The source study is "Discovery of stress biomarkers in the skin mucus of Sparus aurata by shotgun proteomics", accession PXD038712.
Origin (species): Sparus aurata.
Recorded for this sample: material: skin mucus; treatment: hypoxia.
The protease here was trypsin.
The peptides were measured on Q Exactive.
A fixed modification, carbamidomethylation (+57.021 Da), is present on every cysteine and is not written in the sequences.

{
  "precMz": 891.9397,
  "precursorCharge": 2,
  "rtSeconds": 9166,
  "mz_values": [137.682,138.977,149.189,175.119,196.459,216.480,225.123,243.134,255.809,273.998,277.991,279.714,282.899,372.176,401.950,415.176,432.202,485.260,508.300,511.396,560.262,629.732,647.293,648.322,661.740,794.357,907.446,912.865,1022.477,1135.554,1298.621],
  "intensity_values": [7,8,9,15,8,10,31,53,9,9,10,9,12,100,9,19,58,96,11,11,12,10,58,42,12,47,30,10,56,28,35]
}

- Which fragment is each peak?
  y1: 175.119
y3: 432.202
y4: 560.262
y5: 647.293
y6: 794.357
y7: 907.446
y8: 1022.477
y9: 1135.554
y10: 1298.621
b2: 243.134
b3: 372.176
b4: 485.260
b5: 648.322
y3-NH3: 415.176
b2-H2O: 225.123

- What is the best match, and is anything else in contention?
  [+42.0106]-SLELYLDLFSQPCR [99%]